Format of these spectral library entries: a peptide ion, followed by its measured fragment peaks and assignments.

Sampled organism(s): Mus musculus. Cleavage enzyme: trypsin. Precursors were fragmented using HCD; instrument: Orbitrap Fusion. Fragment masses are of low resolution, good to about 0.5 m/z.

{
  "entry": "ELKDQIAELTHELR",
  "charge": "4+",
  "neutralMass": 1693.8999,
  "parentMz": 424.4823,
  "data": [[485.38, 100], [655.41, 85, "y(5)"], [277.78, 74, "y(4) 2+"], [201.14, 74], [440.45, 73], [554.34, 71, "y(4)"], [328.36, 66, "y(5) 2+"], [468.31, 65, "b(4)-H2O"], [596.36, 63, "b(5)-H2O or y(10)-H2O 2+"], [417.29, 61, "y(3)"], [129.18, 58], [323.84, 56, "y(8) 3+"], [288.25, 56, "y(2)"], [531.38, 54], [315.87, 52], [484.78, 52, "y(8) 2+"], [768.49, 47, "y(6)"], [215.22, 46, "a(2)"], [384.81, 43, "y(6) 2+"], [173.13, 41], [332.87, 40], [175.13, 37, "y(1)"], [197.18, 35], [656.35, 31, "y(5) 13C"], [578.33, 30], [597.33, 30], [579.31, 27], [385.52, 23], [630.46, 23], [187.17, 20], [289.40, 20], [769.46, 19, "y(6) 13C"], [244.16, 19], [199.22, 15], [631.43, 12], [614.35, 12, "b(5)"], [897.54, 11, "y(7)"], [657.31, 9], [770.40, 8], [745.41, 7]]
}
P(correct): 99%

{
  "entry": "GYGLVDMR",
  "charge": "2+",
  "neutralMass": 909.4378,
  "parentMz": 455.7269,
  "data": [[193.09, 100, "a(2)"], [306.23, 92, "y(2)"], [690.39, 84, "y(6)"], [136.14, 74, "imm(Y)"], [129.17, 50], [691.39, 40, "y(6) 13C"], [520.30, 34, "y(4)"], [260.22, 34, "b(3)-H2O"], [519.50, 32], [278.13, 25, "b(3)"], [221.16, 24, "b(2)"], [147.12, 24], [470.67, 21], [175.14, 21, "y(1)"], [130.15, 17], [272.14, 16], [201.16, 16], [421.27, 15, "y(3)"], [307.20, 15], [673.48, 14, "y(6)-NH3"], [311.20, 14], [633.41, 13, "y(5)"], [562.33, 12], [346.67, 11], [521.29, 11, "y(4) 13C"], [471.40, 11], [778.48, 10], [258.28, 10], [665.55, 10], [503.35, 10, "y(4)-NH3"], [602.48, 9], [399.77, 8], [389.64, 8], [798.56, 8], [446.66, 7, "precursor-H2O 2+"], [779.53, 7], [545.07, 7], [843.55, 6], [711.49, 6], [845.53, 5]]
}
P(correct): 99%

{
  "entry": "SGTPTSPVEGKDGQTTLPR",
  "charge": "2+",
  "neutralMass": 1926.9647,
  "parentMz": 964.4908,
  "data": [[842.26, 100, "y(16) 2+"], [956.65, 86], [892.20, 55, "y(17) 2+"], [955.86, 52, "precursor-H2O 2+"], [843.01, 32], [865.71, 26], [699.71, 23, "y(13) 2+"], [743.09, 21, "y(14) 2+"], [944.30, 21], [947.29, 20], [129.14, 19], [1072.62, 17, "y(10)"], [1397.79, 17, "y(13)"], [883.67, 14, "y(17)-H2O 2+"], [1398.75, 12, "y(13) 13C"], [246.18, 12, "b(3)"], [772.48, 12, "y(7)"], [833.65, 12], [777.94, 11], [1201.62, 11, "y(11)"], [1015.62, 10, "y(9)"], [272.19, 10, "y(2)"], [200.13, 9], [513.28, 9, "b(6)-H2O"], [1202.58, 8, "y(11) 13C"], [1279.61, 7], [268.11, 7], [1258.70, 7], [489.33, 7], [1014.64, 7], [744.17, 7], [1073.58, 7, "y(10) 13C"], [1369.73, 7], [709.48, 7, "b(8)-H2O"], [328.19, 7], [673.52, 7], [1016.56, 7, "y(9) 13C"], [720.94, 7], [1256.68, 7], [175.10, 6, "y(1)"]]
}
P(correct): 99%